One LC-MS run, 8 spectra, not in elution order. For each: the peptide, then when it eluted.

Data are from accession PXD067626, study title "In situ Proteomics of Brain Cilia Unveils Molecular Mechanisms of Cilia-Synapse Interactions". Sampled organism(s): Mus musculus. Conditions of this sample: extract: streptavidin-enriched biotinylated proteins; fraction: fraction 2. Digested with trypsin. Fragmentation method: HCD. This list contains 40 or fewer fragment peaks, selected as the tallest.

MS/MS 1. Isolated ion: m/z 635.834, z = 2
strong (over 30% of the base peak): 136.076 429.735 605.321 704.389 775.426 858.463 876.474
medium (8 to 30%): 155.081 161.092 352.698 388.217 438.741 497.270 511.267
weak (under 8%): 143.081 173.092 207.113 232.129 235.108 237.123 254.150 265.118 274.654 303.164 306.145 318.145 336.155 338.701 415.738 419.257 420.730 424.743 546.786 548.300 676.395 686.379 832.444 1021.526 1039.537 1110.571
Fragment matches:
136.076 immonium Y
143.081 y2-H2O
155.081 int. AT-H2O
161.092 y2
173.092 int. AT
207.113 int. YA-CO
232.129 y3
235.108 int. YA
237.123 int. TY-CO
265.118 int. TY
306.145 int. YAA
318.145 int. ATY-H2O
336.155 int. ATY
419.257 b1
548.300 b2
605.321 b3
676.395 a4
686.379 b4-H2O
704.389 b4
775.426 b5
858.463 b6-H2O
876.474 b6
1021.526 b7-H2O
1039.537 b7
1110.571 b8
Possible sequences: {"(+304.21)-NEGVATYAAA": "near certain"}
Recorded at 33.2 min

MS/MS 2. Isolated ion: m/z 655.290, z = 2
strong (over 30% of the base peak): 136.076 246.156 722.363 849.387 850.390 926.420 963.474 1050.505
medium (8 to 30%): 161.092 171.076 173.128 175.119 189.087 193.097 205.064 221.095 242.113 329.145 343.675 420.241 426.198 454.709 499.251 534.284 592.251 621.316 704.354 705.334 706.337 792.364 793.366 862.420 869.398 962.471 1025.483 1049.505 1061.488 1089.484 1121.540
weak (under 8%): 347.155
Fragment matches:
136.076 immonium Y
221.095 y2
420.241 b1
534.284 b2
621.316 b3
704.354 b4-H2O
705.334 b4-NH3
722.363 b4
862.420 b6-CH4SO
869.398 b5
926.420 b6
1025.483 b7-CH4SO
1061.488 a7
1089.484 b7
Possible sequences: {"(+304.21)-DNSTM(+15.99)GYMA": "near certain"}
Recorded at 26.2 min

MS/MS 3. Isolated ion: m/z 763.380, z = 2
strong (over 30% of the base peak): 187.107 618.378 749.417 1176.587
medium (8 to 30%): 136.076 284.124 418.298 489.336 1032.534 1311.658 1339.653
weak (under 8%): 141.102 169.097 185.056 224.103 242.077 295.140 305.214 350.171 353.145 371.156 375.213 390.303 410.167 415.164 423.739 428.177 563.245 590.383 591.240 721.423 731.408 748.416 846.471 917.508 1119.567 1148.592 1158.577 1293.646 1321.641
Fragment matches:
136.076 immonium Y
169.097 y2-H2O
187.107 y2
284.124 int. PAD
305.214 cleaved tag
350.171 y3
371.156 int. PADS
390.303 a1
415.164 int. MPAD
418.298 b1
428.177 int. PADSG
489.336 b2
590.383 a3
591.240 y6-H2O
618.378 b3
721.423 a4
731.408 b4-H2O
749.417 b4
846.471 b5
917.508 b6
1032.534 b7
1119.567 b8
1148.592 a9
1158.577 b9-H2O
1176.587 b9
1311.658 a10
1321.641 b10-H2O
1339.653 b10
Possible sequences: {"(+304.21)-LAEMPADSGYPA": "near certain"}
Recorded at 62.7 min

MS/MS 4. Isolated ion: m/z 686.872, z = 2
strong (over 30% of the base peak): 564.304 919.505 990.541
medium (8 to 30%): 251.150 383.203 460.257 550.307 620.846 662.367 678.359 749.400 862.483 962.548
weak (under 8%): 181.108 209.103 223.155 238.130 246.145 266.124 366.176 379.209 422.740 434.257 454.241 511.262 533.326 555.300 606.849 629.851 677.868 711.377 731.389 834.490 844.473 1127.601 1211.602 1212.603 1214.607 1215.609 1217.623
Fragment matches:
181.108 int. AH-CO
209.103 int. AH
223.155 int. HL-CO
246.145 y2
251.150 int. HL
266.124 int. GAH
366.176 y3-NH3
379.209 int. IGAH
383.203 y3
434.257 b1
454.241 y4
511.262 y5
533.326 b2
555.300 b8-H2O 2+
564.304 b8 2+
620.846 b9 2+
662.367 b3
677.868 precursor-H2O 2+
678.359 precursor-NH3 2+
711.377 y7
731.389 b4-H2O
749.400 b4
834.490 a5
844.473 b5-H2O
862.483 b5
919.505 b6
962.548 a7
990.541 b7
1127.601 b8
Possible sequences: {"(+304.21)-EVESIGAHLN": "near certain"}
Recorded at 45.2 min

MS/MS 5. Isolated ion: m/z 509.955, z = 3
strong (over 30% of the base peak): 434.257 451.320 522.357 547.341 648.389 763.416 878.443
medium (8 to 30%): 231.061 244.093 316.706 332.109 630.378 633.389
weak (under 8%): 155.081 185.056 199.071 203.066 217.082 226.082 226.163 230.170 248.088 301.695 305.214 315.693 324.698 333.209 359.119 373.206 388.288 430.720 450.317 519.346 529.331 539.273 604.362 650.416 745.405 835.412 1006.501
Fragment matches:
199.071 int. TD-H2O
203.066 int. DD-CO
217.082 int. TD
226.163 y1 2+
231.061 int. DD
244.093 int. DQ
305.214 cleaved tag
332.109 int. TDD
359.119 int. DDQ
434.257 b1
451.320 y1
519.346 a2
522.357 y2
529.331 b2-H2O
547.341 b2
630.378 b3-H2O
633.389 y3-NH3
648.389 b3
650.416 y3
745.405 b4-H2O
763.416 b4
878.443 b5
1006.501 b6
Possible sequences: {"(+304.21)-ELTDDQAK(+304.21)": "near certain"}
Recorded at 31.3 min

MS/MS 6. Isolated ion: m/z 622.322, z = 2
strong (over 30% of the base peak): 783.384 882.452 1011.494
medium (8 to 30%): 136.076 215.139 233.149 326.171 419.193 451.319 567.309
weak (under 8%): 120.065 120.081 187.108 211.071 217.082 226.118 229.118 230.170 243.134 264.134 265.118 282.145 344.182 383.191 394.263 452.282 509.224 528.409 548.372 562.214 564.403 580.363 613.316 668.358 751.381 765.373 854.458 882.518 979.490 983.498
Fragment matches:
120.065 y1
120.081 immonium F
215.139 y2-H2O
217.082 int. DT
229.118 int. VE
233.149 y2
243.134 int. EL
344.182 y3-H2O
452.282 b1
567.309 b2
613.316 precursor-H2O 2+
668.358 b3
765.373 b4-H2O
783.384 b4
854.458 a5
882.452 b5
983.498 a6
1011.494 b6
Possible sequences: {"(+304.21)-FDTDVELT": "near certain"}
Recorded at 66.8 min

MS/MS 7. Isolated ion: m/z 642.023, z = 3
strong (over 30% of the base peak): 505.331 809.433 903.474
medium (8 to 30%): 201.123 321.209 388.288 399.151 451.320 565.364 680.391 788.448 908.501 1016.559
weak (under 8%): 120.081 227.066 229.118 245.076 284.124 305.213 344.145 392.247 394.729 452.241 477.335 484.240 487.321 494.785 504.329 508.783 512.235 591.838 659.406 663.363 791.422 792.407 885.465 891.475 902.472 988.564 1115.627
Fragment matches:
201.123 int. DI-CO
227.066 int. ED-H2O
229.118 int. DI
245.076 int. ED
284.124 int. PGE
305.213 cleaved tag
344.145 int. VED
392.247 b1
399.151 int. PGED
451.320 y1
477.335 a2
487.321 b2-H2O
505.331 b2
512.235 int. PGEDI
565.364 y2
659.406 b4
663.363 y3-NH3
680.391 y3
788.448 b5
791.422 y4-H2O
792.407 y4-NH3
809.433 y4
885.465 b6-H2O
891.475 y5-NH3
903.474 b6
908.501 y5
988.564 a7
1016.559 b7
1115.627 b8
Possible sequences: {"(+304.21)-SLPGEDIVEDNK(+304.21)": "near certain"}
Recorded at 64.2 min

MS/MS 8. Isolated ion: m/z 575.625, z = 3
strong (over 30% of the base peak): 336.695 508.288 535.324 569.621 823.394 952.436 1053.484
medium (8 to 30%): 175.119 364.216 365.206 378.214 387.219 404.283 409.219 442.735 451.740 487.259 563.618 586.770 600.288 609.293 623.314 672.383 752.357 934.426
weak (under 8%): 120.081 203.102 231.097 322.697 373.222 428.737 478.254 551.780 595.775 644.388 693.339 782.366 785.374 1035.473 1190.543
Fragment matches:
120.081 immonium F
175.119 y1
203.102 int. TE-CO
231.097 int. TE
336.695 b3 2+
378.214 b4-H2O 2+
387.219 b4 2+
404.283 b1
409.219 y3
442.735 b5-H2O 2+
451.740 b5 2+
478.254 b6-H2O 2+
487.259 b6 2+
508.288 y4
535.324 b2
551.780 b7 2+
569.621 precursor-H2O 3+
586.770 y10-H2O 2+
595.775 y10 2+
600.288 b8-H2O 2+
609.293 b8 2+
623.314 y5
644.388 a3
672.383 b3
693.339 b10-H2O 2+
752.357 y6
823.394 y7
934.426 y8-H2O
952.436 y8
1035.473 y9-H2O
1053.484 y9
1190.543 y10
Possible sequences: {"(+304.21)-VMHTEAEDVSFR": "near certain"}
Recorded at 50.7 min